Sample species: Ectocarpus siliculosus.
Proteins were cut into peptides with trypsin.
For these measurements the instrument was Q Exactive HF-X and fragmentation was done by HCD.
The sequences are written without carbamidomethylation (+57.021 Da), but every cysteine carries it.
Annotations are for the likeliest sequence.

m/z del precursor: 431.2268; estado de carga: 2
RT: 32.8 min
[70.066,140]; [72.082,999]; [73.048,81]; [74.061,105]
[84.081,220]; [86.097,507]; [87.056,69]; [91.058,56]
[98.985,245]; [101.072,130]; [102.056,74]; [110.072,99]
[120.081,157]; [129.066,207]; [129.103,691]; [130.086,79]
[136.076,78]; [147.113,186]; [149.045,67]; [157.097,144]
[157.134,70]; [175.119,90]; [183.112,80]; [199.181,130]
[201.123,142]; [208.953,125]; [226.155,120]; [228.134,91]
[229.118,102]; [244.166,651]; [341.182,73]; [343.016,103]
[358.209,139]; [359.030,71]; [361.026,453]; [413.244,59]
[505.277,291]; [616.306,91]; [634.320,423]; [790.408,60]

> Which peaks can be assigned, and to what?
y1 +K 147.113; y2 +P 244.166; y3 +N 358.209; y4 +F 505.277; y5 +E 634.320; y7 +GV 790.408; b2 +AG 129.066; b3 +V 228.134; y1-H2O 129.103; y1-NH3 130.086; y2-H2O 226.155; y3-NH3 341.182; y5-H2O 616.306; a2 101.072; GV internal 157.097; VE-CO internal 201.123; VE internal 229.118; immonium P 70.066; immonium V 72.082; immonium K-NH3 84.081; immonium N 87.056; immonium E 102.056; immonium F 120.081

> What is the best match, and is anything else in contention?
AGVEFNPK (secure, 99%)

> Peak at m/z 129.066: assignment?
m/z 129.066 is identified as b2, representing the first 2 residues (AG), charge 1+.

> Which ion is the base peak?
At m/z 72.082 the ion is immonium V, which denotes the immonium ion of valine.

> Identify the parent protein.
Mercuric reductase A (Esi_0098_0083, D7G9I3), residues 203 to 210.